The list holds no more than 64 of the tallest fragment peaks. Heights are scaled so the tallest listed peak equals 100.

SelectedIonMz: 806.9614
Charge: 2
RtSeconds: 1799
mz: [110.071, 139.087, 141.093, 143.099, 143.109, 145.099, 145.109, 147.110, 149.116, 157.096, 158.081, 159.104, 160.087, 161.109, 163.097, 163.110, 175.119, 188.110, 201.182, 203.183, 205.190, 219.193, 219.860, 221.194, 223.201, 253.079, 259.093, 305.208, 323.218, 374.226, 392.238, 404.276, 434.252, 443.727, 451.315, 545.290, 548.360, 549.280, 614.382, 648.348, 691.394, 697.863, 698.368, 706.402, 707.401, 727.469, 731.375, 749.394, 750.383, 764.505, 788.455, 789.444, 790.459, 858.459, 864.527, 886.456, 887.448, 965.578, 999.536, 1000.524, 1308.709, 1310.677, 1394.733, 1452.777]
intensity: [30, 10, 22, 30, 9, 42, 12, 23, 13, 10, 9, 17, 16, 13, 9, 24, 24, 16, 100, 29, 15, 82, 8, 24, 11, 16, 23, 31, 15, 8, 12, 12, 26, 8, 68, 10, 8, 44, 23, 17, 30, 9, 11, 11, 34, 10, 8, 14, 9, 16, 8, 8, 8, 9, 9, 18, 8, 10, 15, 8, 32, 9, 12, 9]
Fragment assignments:
- imm(H), 110.07
- b1, 434.25
- b5^2, 443.73
- y1, 451.32
- b2, 549.28
- y2, 614.38
- b3, 648.35
- y3, 727.47
- b4-H2O, 731.38
- b4, 749.39
- a5, 858.46
- y4, 864.53
- b5, 886.46
- y5, 965.58
- b6, 999.54
Best match: (itraq8)-EDVTHLYK(itraq8)
Assignment confidence: 0.99
Theoretical neutral mass: 1611.9082 Da
Error: +0.0 ppm
Cleavages seen: 7 of 7
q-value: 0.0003
Protein match: protein-glutamine gamma-glutamyltransferase (C7M84_009443, A0A423T6S9)
Location: 481-488
Order not shown by the fragments: none

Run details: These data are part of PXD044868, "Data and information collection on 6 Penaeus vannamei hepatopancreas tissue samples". Derived from Penaeus vannamei. Sample details: material: hepatopancreas; treatment: white spot syndrome virus infection; time: 12 h post infection. Digestion protease: trypsin. Recorded on Q Exactive HF.